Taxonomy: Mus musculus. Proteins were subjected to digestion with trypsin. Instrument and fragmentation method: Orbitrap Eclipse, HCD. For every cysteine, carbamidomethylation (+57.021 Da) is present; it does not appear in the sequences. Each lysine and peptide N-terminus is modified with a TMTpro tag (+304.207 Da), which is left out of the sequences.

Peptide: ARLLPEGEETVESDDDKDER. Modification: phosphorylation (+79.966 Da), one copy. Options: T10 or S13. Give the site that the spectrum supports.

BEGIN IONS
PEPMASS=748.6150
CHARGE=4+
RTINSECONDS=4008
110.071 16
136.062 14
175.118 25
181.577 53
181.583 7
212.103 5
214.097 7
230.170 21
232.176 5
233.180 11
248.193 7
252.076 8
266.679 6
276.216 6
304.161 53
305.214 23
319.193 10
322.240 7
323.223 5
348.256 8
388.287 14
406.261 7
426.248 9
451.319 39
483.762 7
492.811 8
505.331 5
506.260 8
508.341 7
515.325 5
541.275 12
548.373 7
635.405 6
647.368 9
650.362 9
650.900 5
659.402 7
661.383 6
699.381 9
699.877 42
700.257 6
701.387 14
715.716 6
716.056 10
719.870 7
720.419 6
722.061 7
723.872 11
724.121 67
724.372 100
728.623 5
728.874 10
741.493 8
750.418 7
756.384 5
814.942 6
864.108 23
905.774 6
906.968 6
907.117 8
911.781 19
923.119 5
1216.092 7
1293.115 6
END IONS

The fragment evidence, b11^2+ at 750.418 and b12^2+ at 814.942, agrees with S13 but not with T10. The location is S13: ARLLPEGEETVES[Phospho]DDDKDER.

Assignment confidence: good, 95%
Peaks accounted for:
y1	175.12
b2^2+	266.68
y2	304.16
tag ion	305.21
b3^2+	323.22
a1	348.26
y4^2+	426.25
y5^2+	483.76
b6^2+	492.81
b2-NH3	515.33
y6^2+	541.28
b9^2+	650.36
p-H3PO4^4+	724.12
p-H3PO4^4+ isotope	724.37
b4-NH3	741.49
b11^2+	750.42
b12^2+	814.94
b14-H3PO4^2+	906.97